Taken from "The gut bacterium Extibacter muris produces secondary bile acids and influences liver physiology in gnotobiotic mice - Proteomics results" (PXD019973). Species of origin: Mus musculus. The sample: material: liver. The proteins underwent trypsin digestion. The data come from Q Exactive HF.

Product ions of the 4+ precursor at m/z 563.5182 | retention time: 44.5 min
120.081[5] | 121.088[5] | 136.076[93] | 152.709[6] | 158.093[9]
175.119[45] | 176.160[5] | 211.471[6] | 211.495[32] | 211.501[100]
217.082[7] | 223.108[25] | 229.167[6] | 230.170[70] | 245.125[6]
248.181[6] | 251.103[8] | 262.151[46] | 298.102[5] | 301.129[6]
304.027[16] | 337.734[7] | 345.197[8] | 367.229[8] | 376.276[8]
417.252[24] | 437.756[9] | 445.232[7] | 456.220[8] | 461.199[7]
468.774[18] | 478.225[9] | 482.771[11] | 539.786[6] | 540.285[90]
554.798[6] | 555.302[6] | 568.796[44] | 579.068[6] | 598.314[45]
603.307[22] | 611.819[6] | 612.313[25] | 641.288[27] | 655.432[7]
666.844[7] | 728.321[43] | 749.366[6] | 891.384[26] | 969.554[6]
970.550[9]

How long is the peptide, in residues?
Length: 15 residues.

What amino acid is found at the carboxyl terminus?
Residue: arginine (R).

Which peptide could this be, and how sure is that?
(tmt)-DK(tmt)MMN(deam)GSHYSYSESR (98%)

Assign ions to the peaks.
immonium Y (136.076), y1-NH3 (158.093), y1 (175.119), SE internal (217.082), YS-CO internal (223.108), tag ion (230.170), y2-NH3 (245.125), YS internal (251.103), y2 (262.151), HY internal (301.129), b1 (345.197), b3²⁺ (417.252), y4-NH3 (461.199), y4 (478.225), b4²⁺ (482.771), b5²⁺ (540.285), b6²⁺ (568.796), b7-H2O²⁺ (603.307), b7²⁺ (612.313), y5 (641.288), y6 (728.321), y7 (891.384)

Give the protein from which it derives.
Parkinson disease protein 7 homolog (Park7, Q99LX0), residues 131 to 145.

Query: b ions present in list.
b1, b3, b4, b5, b6 and b7.